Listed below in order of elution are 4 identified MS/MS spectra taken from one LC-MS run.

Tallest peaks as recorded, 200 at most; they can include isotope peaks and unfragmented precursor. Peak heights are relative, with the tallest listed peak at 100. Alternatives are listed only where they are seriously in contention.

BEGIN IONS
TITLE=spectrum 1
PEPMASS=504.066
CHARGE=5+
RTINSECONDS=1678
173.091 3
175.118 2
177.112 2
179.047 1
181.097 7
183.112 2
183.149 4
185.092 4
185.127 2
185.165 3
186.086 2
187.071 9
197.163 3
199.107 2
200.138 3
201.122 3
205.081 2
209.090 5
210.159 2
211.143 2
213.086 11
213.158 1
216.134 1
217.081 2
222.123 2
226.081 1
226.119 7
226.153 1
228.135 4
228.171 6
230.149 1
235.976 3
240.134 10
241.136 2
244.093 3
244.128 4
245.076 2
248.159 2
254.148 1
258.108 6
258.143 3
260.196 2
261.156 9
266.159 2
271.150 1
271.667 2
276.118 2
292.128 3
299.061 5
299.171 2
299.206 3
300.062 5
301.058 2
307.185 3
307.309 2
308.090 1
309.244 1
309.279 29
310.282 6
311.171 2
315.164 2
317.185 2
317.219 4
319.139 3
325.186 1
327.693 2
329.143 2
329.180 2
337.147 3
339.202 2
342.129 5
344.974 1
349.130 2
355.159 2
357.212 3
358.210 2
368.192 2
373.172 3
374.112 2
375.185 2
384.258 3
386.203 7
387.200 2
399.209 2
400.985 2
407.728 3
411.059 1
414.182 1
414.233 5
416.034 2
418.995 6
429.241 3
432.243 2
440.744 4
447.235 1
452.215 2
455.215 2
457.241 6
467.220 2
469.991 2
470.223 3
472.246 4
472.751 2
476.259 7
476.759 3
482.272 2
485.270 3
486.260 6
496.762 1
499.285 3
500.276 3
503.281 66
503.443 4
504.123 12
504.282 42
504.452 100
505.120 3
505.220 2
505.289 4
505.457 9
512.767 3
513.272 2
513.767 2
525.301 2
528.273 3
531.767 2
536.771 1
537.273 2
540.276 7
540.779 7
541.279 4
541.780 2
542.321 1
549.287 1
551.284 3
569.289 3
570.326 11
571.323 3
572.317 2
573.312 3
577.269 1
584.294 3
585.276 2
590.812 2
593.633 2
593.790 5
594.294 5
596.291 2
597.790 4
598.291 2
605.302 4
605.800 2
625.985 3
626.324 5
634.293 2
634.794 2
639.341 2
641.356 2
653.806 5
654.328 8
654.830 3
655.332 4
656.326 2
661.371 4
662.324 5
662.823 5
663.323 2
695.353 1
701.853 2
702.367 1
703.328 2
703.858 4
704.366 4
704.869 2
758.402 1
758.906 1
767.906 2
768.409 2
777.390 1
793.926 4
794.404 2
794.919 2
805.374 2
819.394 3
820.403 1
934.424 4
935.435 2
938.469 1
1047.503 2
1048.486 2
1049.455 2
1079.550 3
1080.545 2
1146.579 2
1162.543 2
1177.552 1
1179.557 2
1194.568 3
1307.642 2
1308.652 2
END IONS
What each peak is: 570.326: b(6), 240.134: int(AAP), 261.156: y(2), 654.328: y(11)^2+, 540.779: y(9)^2+ M+1, 386.203: y(6)-17^2+, 540.276: y(9)^2+, 486.260: y(4)-17, 258.108: int(ADA), 626.324: y(16)^3+ M+1, 342.129: int(PDE), 244.128: y(2)-17, 541.279: y(9)^2+ M+2, 597.790: y(10)^2+, 655.332: y(11)^2+ M+2, 703.858: y(12)^2+, 704.366: y(12)^2+ M+1, 654.830: y(11)^2+ M+1, 1079.550: y(9), 292.128: int(SGF), 485.270: y(4)-18, 499.285: b(5), 625.985: y(16)^3+, 528.273: int(REIE), 569.289: int(PDEKV), 470.223: int(PDEK), 1194.568: y(10), 373.172: y(3)-17, 384.258: b(4), 357.212: int(EKV), 1307.642: y(11), 768.409: y(13)^2+ M+1, 598.291: y(10)^2+ M+1, 339.202: int(EKV-18), 185.127: b(2), 641.356: b(7), 355.159: int(DAAP), 329.143: int(ADAA), 767.906: y(13)^2+, 1308.652: y(11) M+1, 704.869: y(12)^2+ M+2, 531.767: y(9)-17^2+, 593.633: y(15)^3+, 315.164: int(KAD), 541.780: y(9)^2+ M+3, 1080.545: y(9) M+1, 241.136: int(AAP) M+1, 758.906: y(13)-18^2+, 938.469: y(16)^2+, 496.762: y(8)^2+, 1177.552: y(10)-17, 695.353: y(12)-17^2+
ID: LAKADAAPDEKVLDSGFREIENK
Match probability: 0.90
Modifications: none; Elemental formula: C109H178N30O38; Explained intensity: 22%; Neutral mass: 2515.294 Da

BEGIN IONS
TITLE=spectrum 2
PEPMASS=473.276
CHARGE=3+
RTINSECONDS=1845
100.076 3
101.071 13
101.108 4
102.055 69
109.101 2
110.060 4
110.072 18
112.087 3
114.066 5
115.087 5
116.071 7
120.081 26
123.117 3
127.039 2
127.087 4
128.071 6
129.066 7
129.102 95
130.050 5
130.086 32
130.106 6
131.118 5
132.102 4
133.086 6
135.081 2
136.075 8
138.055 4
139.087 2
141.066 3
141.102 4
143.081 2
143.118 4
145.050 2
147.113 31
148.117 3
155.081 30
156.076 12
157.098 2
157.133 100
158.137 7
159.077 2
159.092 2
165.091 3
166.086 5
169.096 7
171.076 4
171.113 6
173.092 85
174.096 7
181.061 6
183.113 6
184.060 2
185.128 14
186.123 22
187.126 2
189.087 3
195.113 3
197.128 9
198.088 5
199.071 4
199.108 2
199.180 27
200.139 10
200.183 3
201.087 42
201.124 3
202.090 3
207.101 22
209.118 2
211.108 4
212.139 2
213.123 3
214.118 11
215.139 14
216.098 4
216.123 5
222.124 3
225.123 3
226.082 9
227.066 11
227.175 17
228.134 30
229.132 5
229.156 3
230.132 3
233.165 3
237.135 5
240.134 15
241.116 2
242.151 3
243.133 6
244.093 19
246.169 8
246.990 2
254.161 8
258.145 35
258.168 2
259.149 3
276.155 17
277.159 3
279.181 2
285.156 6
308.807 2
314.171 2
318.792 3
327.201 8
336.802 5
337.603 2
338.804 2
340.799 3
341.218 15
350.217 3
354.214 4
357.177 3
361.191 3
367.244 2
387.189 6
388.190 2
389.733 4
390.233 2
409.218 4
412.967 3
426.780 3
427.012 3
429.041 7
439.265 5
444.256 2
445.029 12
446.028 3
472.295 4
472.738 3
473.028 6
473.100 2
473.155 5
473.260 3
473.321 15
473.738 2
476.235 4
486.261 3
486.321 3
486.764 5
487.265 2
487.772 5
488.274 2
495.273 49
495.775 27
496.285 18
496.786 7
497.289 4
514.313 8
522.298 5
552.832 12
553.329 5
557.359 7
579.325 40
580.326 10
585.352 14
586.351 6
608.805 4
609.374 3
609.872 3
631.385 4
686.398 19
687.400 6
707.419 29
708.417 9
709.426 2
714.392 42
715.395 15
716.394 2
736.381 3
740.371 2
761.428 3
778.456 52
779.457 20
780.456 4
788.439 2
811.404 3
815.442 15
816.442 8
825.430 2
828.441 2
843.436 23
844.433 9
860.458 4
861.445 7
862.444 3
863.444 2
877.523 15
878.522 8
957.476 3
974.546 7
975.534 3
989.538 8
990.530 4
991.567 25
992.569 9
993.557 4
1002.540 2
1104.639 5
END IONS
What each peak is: 173.092: a(2), 102.055: imm. E, 778.456: y(7), 201.087: b(2), 579.325: y(5), 707.419: y(6), 120.081: imm. F, 991.567: y(9), 779.457: y(7) M+1, 496.285: y(9)^2+, 877.523: y(8), 341.218: int(ILN), 552.832: y(10)^2+, 580.326: y(5) M+1, 992.569: y(9) M+1, 708.417: y(6) M+1, 878.522: y(8) M+1, 327.201: int(LNV), 496.786: y(9)^2+ M+1, 974.546: y(9)-17, 174.096: a(2) M+1, 285.156: int(NVA), 487.772: y(9)-17^2+, 439.265: y(8)^2+, 553.329: y(10)^2+ M+1, 1104.639: y(10), 522.298: y(4), 166.086: y(1), 409.218: y(3), 780.456: y(7) M+2, 354.214: y(6)^2+, 389.733: y(7)^2+, 101.108: imm. K, 497.289: y(9)^2+ M+2, 112.087: imm. R-17, 609.872: y(11)^2+ M+1, 761.428: y(7)-17, 202.090: b(2) M+1, 609.374: y(11)^2+, 390.233: y(7)^2+ M+1, 314.171: b(3), 488.274: y(9)-17^2+ M+1, 709.426: y(6) M+2
ID: AEILNVAKGIRSF
Match probability: 0.99
Modifications: none; Elemental formula: C64H108N18O18; Explained intensity: 31%; Neutral mass: 1416.806 Da

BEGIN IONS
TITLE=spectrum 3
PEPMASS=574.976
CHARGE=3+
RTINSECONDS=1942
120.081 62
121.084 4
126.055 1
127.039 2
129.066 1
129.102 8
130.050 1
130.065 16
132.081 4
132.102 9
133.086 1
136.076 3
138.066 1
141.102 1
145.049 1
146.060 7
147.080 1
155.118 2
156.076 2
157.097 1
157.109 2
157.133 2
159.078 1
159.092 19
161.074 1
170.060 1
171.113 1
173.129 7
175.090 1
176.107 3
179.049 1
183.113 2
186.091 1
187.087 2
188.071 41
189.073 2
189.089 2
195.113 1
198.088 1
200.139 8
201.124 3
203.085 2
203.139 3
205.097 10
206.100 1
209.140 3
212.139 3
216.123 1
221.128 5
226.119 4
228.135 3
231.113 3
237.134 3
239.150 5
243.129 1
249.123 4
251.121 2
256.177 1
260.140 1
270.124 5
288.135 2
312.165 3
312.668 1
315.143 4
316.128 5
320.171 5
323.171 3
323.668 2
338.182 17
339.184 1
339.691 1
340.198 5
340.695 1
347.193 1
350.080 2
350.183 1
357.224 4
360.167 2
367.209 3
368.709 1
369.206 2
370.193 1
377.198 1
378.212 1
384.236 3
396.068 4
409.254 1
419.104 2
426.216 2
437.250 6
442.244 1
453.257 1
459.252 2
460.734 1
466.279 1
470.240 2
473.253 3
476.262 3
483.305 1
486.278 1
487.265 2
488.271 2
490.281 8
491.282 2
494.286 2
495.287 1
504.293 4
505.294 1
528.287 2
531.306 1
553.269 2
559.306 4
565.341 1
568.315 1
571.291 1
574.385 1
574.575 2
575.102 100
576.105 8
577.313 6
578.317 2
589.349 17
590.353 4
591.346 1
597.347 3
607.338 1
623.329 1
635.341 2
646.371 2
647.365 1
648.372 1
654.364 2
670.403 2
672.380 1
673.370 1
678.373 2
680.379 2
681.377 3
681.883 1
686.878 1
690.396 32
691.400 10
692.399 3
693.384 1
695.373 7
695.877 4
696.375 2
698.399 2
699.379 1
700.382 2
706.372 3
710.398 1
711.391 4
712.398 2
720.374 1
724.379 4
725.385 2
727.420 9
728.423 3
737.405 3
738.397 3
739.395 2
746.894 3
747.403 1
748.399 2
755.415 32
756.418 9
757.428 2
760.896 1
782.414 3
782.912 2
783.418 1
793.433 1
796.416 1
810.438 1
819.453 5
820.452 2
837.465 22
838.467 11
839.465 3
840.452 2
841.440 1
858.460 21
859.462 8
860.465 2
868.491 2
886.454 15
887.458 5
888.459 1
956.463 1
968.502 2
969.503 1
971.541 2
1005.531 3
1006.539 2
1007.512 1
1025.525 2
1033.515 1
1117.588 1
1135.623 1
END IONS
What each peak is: 120.081: imm. F, 690.396: y(6), 755.415: b(8), 837.465: y(7), 858.460: a(9), 589.349: y(5), 886.454: b(9), 838.467: y(7) M+1, 691.400: y(6) M+1, 727.420: a(8), 132.102: y(1), 756.418: b(8) M+1, 859.462: a(9) M+1, 490.281: y(4), 129.102: int(VG-28), 200.139: a(2), 695.373: b(13)^2+, 173.129: int(TV-28), 221.128: int(FT-28), 819.453: y(7)-18, 887.458: b(9) M+1, 504.293: int(FTVR), 590.353: y(5) M+1, 249.123: int(FT), 121.084: imm. F M+1, 695.877: b(13)^2+ M+1, 357.224: int(TVR), 473.253: y(4)-17, 201.124: int(TV), 384.236: b(3), 237.134: y(4)-17^2+, 738.397: b(8)-17, 728.423: a(8) M+1, 692.399: y(6) M+2, 228.135: b(2), 737.405: b(8)-18, 597.347: b(6), 1005.531: a(10), 231.113: int(FT-18), 367.209: b(3)-17, 203.139: y(2), 839.465: y(7) M+2, 670.403: a(7), 183.113: int(TV-18), 1006.539: a(10) M+1, 860.465: a(9) M+2, 748.399: y(14)^2+, 739.395: b(8)-17 M+1, 698.399: b(7), 820.452: y(7)-18 M+1, 203.085: int(MA), 1025.525: y(9), 491.282: y(4) M+1, 757.428: b(8) M+2, 369.206: b(8)-18^2+, 968.502: y(8), 696.375: b(13)^2+ M+2, 680.379: b(7)-18, 466.279: b(4)-17, 159.078: int(GT), 256.177: int(RV), 672.380: y(6)-18, 505.294: int(FTVR) M+1, 175.090: int(MA-28), 1007.512: y(9)-18, 340.695: b(7)-18^2+, 378.212: b(8)^2+, 673.370: y(6)-17, 888.459: b(9) M+2, 969.503: y(8) M+1, 1033.515: b(10), 483.305: b(4), 796.416: b(15)^2+, 157.097: int(VG), 760.896: b(14)^2+
ID: NIRVGGTGMFTVRMAL
Match probability: 0.99
Modifications: none; Elemental formula: C74H127N23O20S2; Explained intensity: 49%; Neutral mass: 1721.906 Da

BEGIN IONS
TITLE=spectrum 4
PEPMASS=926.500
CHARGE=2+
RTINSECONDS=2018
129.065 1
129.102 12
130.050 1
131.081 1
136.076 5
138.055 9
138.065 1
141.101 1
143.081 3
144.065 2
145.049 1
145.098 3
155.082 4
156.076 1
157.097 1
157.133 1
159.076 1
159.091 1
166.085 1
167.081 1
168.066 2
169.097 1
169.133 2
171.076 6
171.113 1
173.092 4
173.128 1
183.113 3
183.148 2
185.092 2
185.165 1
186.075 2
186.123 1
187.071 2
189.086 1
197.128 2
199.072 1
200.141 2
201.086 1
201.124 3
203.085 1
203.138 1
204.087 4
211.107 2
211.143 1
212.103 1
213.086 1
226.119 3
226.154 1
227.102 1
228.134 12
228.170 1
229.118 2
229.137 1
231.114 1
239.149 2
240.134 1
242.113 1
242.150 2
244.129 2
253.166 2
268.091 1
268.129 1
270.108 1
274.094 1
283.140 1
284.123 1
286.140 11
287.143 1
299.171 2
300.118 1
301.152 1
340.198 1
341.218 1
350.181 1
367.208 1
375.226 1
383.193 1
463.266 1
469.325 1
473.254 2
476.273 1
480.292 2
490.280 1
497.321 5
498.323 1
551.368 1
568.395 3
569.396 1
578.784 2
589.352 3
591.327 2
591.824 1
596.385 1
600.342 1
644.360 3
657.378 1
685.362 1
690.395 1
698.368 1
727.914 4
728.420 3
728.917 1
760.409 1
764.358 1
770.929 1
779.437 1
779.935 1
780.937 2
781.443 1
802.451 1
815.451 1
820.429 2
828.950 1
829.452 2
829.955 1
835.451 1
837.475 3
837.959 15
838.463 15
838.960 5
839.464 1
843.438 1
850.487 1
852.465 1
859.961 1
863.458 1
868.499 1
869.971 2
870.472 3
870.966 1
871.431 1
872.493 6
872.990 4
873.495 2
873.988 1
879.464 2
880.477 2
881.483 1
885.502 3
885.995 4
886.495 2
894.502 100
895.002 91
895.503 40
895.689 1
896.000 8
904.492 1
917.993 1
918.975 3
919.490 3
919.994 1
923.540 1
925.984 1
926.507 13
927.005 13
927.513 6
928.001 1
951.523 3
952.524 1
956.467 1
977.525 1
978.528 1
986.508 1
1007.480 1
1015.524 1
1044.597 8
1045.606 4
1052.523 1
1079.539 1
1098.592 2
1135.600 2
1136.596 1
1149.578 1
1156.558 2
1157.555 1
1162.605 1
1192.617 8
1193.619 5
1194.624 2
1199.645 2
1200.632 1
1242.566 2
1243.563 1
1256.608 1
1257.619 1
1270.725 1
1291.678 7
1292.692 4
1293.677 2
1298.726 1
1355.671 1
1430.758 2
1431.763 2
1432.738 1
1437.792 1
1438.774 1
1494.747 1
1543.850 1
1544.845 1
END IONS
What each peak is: 894.502: precursor-64^2+, 895.002: precursor-64^2+ M+1, 895.503: precursor-64^2+ M+2, 838.463: y(16)-64^2+ M+1, 837.959: y(16)-64^2+, 926.507: precursor^2+, 927.005: precursor^2+ M+1, 228.134: b(2), 1192.617: y(12)-64, 896.000: precursor-64^2+ M+3, 1291.678: y(13)-64, 927.513: precursor^2+ M+2, 838.960: y(16)-64^2+ M+2, 1193.619: y(12)-64 M+1, 497.321: b(4), 1292.692: y(13)-64 M+1, 589.352: y(5), 568.395: a(5), 837.475: y(7), 870.472: y(16)^2+ M+1, 1135.600: y(11)-64, 200.141: a(2), 211.107: b(2)-17, 473.254: y(4)-17, 480.292: b(4)-17, 869.971: y(16)^2+, 820.429: y(7)-17, 1194.624: y(12)-64 M+2, 341.218: b(3), 490.280: y(4), 977.525: y(9)-64, 569.396: a(5) M+1, 978.528: y(9)-64 M+1, 1494.747: y(14)-17, 868.499: b(9), 1257.619: y(12) M+1, 850.487: b(9)-18, 1136.596: y(11)-64 M+1, 1162.605: b(11), 1298.726: b(13)-64, 917.993: precursor-17^2+, 839.464: y(16)-64^2+ M+3, 229.137: b(2) M+1, 1355.671: y(13), 1256.608: y(12), 469.325: a(4), 690.395: y(6), 596.385: b(5), 1015.524: b(10), 203.138: y(2), 870.966: y(16)^2+ M+2, 498.323: b(4) M+1
ID: LNIRVGGTGM[+15.9949]FTVRMAL
Match probability: 0.90
Modifications: oxidation on M10; Elemental formula: C80H138N24O22S2; Explained intensity: 59%; Neutral mass: 1850.985 Da

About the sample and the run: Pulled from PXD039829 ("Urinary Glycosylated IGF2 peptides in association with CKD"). This sample is of Homo sapiens origin. Urine from two healthy volunteers and eight chronic kidney disease patients was analysed by CE-MS/MS to identify naturally occurring O-linked glycopeptides, mainly from IGF2. The design is a small discovery set, with associations tested in a separate large urinary peptide database. The sample: material: urine; method: CE-MS/MS, Orbitrap Velos, positive mode, HCD. Measurement was carried out with no protease digestion.